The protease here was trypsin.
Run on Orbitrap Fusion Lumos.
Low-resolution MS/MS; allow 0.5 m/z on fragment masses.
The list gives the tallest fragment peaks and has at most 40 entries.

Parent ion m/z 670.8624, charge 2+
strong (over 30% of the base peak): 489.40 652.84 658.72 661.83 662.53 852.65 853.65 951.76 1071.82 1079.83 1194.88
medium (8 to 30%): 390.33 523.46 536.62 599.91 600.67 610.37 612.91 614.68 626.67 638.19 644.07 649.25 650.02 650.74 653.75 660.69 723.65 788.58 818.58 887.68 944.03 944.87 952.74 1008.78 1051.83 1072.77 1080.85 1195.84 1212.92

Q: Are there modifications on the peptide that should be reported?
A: The answer is yes: acetylation on the N-terminus.

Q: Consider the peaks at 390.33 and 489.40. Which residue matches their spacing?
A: gap=99.07; residue=valine (V); residue mass=99.07

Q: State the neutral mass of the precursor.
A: 1339.710 Da, found by subtracting 1.00728 from the m/z and multiplying the difference by 2.

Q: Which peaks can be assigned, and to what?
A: {"y4": 390.33, "y5 +V": 489.40, "y8 +SLE": 818.58, "y11 +PGV": 1071.82, "y11²⁺": 536.62, "y12²⁺ +R": 614.68, "b5": 523.46, "b7 +SL": 723.65, "b8 +E": 852.65, "b9 +V": 951.76, "b10 +G": 1008.78, "b11 +A": 1079.83, "b12 +D": 1194.88, "a11": 1051.83, "precursor-H2O²⁺": 661.83, "b8 isotope": 853.65, "b9 isotope": 952.74, "y11 isotope": 1072.77, "b11 isotope": 1080.85, "b12 isotope": 1195.84}

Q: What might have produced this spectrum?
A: (+42.01)-ARPGVSLEVGADK
Match confidence: 99%
Other possibilities: n/a

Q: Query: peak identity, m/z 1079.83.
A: The peak at m/z 1079.83 is b11: the first 11 residues (ARPGVSLEVGA), charge 1+.

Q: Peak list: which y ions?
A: y4, y5, y8, y11 and y12.

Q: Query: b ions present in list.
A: b5, b7, b8, b9, b10, b11 and b12.

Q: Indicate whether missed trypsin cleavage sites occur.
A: None present.